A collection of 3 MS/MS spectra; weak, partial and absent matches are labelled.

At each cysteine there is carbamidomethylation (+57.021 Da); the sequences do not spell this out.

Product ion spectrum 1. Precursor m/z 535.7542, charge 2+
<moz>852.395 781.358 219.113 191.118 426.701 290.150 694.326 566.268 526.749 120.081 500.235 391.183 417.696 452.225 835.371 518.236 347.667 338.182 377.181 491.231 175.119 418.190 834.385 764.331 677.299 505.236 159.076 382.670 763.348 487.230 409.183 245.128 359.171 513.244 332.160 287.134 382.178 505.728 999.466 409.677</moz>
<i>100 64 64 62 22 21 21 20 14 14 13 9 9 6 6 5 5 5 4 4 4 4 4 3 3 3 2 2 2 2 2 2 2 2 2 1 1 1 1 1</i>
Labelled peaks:
120.08 F immonium
159.08 int. AS
175.12 y1
191.12 a2
219.11 b2
287.13 int. ASQ
290.15 b3
338.18 y2
347.67 y5²⁺
359.17 b4-H2O
377.18 b4
382.18 y6-H2O²⁺
382.67 y6-NH3²⁺
391.18 y6²⁺
417.70 y7-H2O²⁺
418.19 y7-NH3²⁺
426.70 y7²⁺
452.23 y3
487.23 b5-H2O
491.23 y8-H2O²⁺
500.24 y8²⁺
505.24 b5
526.75 parent-H2O²⁺
566.27 y4
677.30 y5-NH3
694.33 y5
763.35 y6-H2O
764.33 y6-NH3
781.36 y6
834.39 y7-H2O
835.37 y7-NH3
852.40 y7
999.47 y8
Best candidate: AFASQNNYR (near certain, 99%)
Chemical formula: C46H67N15O15

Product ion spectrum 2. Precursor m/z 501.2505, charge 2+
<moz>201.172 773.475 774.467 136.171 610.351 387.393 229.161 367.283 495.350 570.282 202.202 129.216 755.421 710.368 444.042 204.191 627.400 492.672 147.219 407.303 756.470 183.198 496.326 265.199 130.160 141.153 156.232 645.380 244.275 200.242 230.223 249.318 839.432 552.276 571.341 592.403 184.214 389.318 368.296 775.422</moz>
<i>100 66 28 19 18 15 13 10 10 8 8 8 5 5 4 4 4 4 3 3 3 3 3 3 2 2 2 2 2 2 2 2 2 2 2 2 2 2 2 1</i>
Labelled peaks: nothing assigned
Best candidate: DIYDKYGK (toss-up, 60%)

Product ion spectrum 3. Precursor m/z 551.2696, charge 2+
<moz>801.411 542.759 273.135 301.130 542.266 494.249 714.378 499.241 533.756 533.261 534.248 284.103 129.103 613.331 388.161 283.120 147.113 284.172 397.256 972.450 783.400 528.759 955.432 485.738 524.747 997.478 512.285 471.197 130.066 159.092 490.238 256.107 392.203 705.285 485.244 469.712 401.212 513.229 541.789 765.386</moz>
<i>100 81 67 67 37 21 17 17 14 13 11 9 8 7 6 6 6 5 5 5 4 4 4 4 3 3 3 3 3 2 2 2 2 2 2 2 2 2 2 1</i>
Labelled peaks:
129.10 y1-H2O
147.11 y1
159.09 W immonium
273.14 a2
283.12 b2-H2O
284.10 b2-NH3
284.17 y2
301.13 b2
388.16 b3
392.20 y7-H2O²⁺
397.26 y3
401.21 y7²⁺
471.20 b4-H2O
485.24 y8-H2O²⁺
485.74 y8-NH3²⁺
494.25 y8²⁺
512.29 y4
542.27 parent-H2O²⁺
542.76 parent-NH3²⁺
613.33 y5
705.29 b6
714.38 y6
783.40 y7-H2O
801.41 y7
955.43 b8
Best candidate: NWSTTDIHK (near certain, 99%)
Chemical formula: C48H72N14O16

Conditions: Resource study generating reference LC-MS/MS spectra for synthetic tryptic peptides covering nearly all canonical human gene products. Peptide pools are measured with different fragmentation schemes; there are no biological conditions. Sample details: run type: standard. Peptide fragmentation: HCD. The peptides are synthetic standards.